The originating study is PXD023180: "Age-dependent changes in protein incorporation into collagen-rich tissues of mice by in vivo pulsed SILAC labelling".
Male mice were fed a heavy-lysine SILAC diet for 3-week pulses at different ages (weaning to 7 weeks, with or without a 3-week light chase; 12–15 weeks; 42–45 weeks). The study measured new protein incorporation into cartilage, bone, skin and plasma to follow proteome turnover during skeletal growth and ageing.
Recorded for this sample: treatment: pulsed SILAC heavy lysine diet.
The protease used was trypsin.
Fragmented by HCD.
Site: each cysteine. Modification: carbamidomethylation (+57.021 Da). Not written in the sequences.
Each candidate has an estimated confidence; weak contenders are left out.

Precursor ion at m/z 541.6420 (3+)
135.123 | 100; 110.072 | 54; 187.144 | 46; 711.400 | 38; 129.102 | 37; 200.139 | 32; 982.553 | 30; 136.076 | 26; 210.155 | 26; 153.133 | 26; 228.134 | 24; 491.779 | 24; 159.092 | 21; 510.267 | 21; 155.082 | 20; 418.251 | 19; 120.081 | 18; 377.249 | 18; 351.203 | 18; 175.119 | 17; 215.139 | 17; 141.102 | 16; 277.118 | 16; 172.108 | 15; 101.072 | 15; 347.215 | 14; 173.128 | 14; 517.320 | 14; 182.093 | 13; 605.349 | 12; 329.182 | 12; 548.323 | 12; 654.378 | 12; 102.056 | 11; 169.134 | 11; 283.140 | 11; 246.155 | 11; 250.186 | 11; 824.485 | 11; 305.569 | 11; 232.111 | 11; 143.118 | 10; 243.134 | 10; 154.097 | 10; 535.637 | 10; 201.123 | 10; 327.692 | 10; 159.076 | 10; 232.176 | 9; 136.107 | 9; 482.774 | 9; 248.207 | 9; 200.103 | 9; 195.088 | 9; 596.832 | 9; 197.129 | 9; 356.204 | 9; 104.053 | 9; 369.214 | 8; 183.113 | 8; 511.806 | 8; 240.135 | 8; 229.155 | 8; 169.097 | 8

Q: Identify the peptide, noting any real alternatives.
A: QATINIGTIGHVAHGK(+6.02)
Match confidence: 0.99

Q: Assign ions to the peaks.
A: 101.072 (a1); 110.072 (imm. H); 135.123 (y1-H2O); 136.107 (y1-NH3); 153.133 (y1); 172.108 (a2); 182.093 (b2-H2O); 200.103 (b2); 210.155 (y2); 283.140 (b3-H2O); 327.692 (y6^2); 329.182 (internal-TIN); 347.215 (y3); 356.204 (y7^2); 418.251 (y4); 482.774 (y10-H2O^2); 491.779 (y10^2); 510.267 (b5-H2O); 517.320 (y5); 535.637 (parent-H2O^3); 548.323 (y11^2); 596.832 (y12-NH3^2); 605.349 (y12^2); 654.378 (y6); 711.400 (y7); 824.485 (y8); 982.553 (y10)

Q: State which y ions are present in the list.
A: y1, y2, y3, y4, y5, y6, y7, y8, y10, y11 and y12.

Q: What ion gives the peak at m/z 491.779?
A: The signal at m/z 491.779 is annotated y10^2: the last 10 residues (GTIGHVAHGK), charge 2+.

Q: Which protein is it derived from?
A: Eukaryotic translation initiation factor 2 subunit 3, X-linked (Eif2s3x, Q9Z0N1), residues 39 to 54; number of other genes with the same peptide: 1.